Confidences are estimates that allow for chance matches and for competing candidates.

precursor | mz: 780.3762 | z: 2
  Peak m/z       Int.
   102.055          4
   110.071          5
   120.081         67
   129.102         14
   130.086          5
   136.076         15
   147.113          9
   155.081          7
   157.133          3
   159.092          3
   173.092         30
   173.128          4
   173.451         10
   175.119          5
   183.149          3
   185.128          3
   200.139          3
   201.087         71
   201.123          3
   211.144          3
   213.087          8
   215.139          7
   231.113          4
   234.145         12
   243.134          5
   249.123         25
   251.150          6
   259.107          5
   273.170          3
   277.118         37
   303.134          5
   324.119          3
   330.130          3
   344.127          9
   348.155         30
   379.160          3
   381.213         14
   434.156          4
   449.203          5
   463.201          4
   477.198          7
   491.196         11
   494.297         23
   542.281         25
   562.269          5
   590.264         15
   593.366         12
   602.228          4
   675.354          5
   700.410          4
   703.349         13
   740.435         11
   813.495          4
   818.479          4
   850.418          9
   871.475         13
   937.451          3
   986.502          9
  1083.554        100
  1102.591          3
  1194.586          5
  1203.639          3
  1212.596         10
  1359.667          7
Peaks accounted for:
m/z 102.06: immonium E
m/z 120.08: immonium F
m/z 129.10: y1-H2O
m/z 130.09: y1-NH3
m/z 147.11: y1
m/z 173.09: a2
m/z 201.09: b2
m/z 213.09: int. PD
m/z 234.15: y2
m/z 249.12: int. EF-CO
m/z 259.11: int. EF-H2O
m/z 277.12: int. EF
m/z 344.13: int. PDM
m/z 348.16: b3
m/z 381.21: y3
m/z 449.20: a4
m/z 477.20: b4
m/z 491.20: int. PDMF
m/z 494.30: y4
m/z 542.28: y9 2+
m/z 590.26: int. PDMFV
m/z 593.37: y5
m/z 703.35: int. PDMFVL
m/z 740.44: y6
m/z 871.48: y7
m/z 986.50: y8
m/z 1083.55: y9
m/z 1194.59: y10-H2O
m/z 1212.60: y10
m/z 1359.67: y11
Potential peptides: {"AEFEPDMFVLFSK": 0.99}
Molecular formula: C74H106N14O21S | Monoisotopic mass: 1558.7378 Da | Precursor error: +0.1 ppm | Cleavages seen: 11 of 12 | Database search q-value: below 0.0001 | Species: Sulfurospirillum multivorans | Stretches of unproven order: A1-E2

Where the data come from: Organisms in this study: Sulfurospirillum multivorans and Sulfurospirillum cavolei NBRC 109482. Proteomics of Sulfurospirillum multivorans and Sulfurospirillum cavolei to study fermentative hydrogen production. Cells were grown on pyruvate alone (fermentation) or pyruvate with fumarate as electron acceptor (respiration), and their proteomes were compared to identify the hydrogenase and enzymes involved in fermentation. The sample: material: cells; extract: crude extract, short SDS gel cleanup. enzyme=trypsin. Spectra from Orbitrap Fusion, fragmentation method HCD.